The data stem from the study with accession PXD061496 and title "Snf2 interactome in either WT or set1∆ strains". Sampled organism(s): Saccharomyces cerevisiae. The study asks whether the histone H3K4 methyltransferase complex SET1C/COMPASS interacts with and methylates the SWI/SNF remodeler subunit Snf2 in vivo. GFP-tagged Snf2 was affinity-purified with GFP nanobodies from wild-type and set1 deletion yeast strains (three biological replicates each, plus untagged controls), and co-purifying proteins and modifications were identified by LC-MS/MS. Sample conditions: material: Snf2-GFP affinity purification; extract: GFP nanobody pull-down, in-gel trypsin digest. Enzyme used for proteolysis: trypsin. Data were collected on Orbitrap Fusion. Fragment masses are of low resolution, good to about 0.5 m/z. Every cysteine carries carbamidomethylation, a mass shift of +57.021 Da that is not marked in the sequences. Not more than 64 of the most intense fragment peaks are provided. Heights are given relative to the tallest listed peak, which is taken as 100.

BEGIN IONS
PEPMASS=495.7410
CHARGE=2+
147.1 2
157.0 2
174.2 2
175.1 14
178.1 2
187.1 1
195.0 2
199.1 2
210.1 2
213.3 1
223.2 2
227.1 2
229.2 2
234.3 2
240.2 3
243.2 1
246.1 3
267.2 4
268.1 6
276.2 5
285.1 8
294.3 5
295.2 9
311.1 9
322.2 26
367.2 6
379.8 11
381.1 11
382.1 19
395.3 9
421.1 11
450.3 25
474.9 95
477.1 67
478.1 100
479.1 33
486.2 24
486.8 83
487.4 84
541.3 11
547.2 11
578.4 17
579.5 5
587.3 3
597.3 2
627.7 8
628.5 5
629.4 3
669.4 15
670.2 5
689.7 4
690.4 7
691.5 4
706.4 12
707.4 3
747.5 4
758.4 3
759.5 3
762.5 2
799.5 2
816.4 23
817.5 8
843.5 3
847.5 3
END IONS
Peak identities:
175.1 → y1
322.2 → y2
450.3 → y3
578.4 → y4
706.4 → y5
157.0 → b1
285.1 → b2
541.3 → b4
669.4 → b5
816.4 → b6
267.2 → b2-H2O
268.1 → b2-NH3
395.3 → b3-H2O
486.8 → precursor-H2O^2
579.5 → y4 M+1
670.2 → b5 M+1
707.4 → y5 M+1
Interpretation: [Formyl]-QQQQQFR [highly likely, 85%]
Modified residues: formylation on the N-terminus; Formula: C41H63N15O14; Mass error: -0.4 ppm; Intensity explained: 31%; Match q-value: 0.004; Species: Saccharomyces cerevisiae; Precursor neutral mass: 989.467 Da; Residues the ladder does not order: none